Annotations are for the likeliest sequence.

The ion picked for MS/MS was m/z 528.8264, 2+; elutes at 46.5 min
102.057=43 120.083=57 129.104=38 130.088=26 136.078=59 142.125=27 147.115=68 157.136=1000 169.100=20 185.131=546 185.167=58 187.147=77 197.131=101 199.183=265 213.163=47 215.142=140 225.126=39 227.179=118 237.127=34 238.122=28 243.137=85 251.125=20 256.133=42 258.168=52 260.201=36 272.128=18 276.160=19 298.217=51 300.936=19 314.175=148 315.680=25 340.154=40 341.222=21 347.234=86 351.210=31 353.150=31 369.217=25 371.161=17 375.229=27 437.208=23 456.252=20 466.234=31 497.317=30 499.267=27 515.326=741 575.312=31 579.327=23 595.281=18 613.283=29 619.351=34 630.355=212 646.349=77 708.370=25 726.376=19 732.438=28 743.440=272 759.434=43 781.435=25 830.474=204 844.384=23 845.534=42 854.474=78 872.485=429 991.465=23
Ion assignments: y1 147.115, y2 276.160, y3 375.229, y5 575.312, y6 646.349, y7 759.434, y8 830.474, b2 227.179, b3 298.217, y1-H2O 129.104, y1-NH3 130.088, a2 199.183, immonium E 102.057
Assignment: LIAIAAEVEK
Confidence: very high, 99%
Other possibilities: -
Modified residues: none | Mass error: +14.7 ppm | Explained intensity: 17% | Bond coverage: 7 of 9
Likely interfering peptide: ALEIDPASIK (2+, m/z 528.81): b2 185.131, y2 260.201, b3 314.175, y3 347.234, y5 515.326, y6 630.355, y7 743.440, y8 872.485

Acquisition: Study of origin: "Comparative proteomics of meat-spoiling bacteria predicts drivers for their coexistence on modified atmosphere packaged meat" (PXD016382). The sample: material: bacterial cells; medium: meat simulation medium; time: exponential growth phase. Proteolysis was carried out with trypsin. MS instrument: Q Exactive HF-X | fragmentation: HCD.